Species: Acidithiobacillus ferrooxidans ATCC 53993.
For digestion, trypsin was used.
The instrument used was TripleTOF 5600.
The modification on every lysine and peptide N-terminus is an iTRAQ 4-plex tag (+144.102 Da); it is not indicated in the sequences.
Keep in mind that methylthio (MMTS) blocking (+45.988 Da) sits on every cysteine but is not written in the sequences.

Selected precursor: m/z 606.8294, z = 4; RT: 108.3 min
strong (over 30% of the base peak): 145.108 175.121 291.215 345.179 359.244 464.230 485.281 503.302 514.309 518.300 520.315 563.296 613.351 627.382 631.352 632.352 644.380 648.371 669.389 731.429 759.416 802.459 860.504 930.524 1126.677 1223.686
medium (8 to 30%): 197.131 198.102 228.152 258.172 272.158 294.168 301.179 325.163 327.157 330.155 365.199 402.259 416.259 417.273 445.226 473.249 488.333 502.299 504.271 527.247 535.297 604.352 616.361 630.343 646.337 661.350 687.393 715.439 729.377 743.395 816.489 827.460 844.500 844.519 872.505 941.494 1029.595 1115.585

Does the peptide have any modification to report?
No reportable modification.

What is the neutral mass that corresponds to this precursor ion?
It is 2423.288 Da, since (m/z − 1.00728) × 4 gives that value.

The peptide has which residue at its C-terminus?
The residue is arginine (R).

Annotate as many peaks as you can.
175.121: y1 +R | 632.352: y5 | 731.429: y6 +V | 930.524: y8 +AQ | 1029.595: y9 +V | 1223.686: y11 +PP | 669.389: y12(2+) +N | 359.244: b2 +IT | 416.259: b3 +G | 503.302: b4 +S | 631.352: b5 +Q | 759.416: b6 +Q | 872.505: b7 +I | 485.281: b4-H2O | 613.351: b5-H2O

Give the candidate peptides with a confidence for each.
ITGSQQISQNPPVAQVNMVIR (confidence 0.99)

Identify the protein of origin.
ABC transporter substrate-binding protein (DN052_07395, A0A2W1K7W3), residues 118 to 138; it is shared, with other genes numbering 1.

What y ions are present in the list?
y1, y5, y6, y8, y9, y11 and y12.

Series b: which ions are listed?
b2, b3, b4, b5, b6 and b7.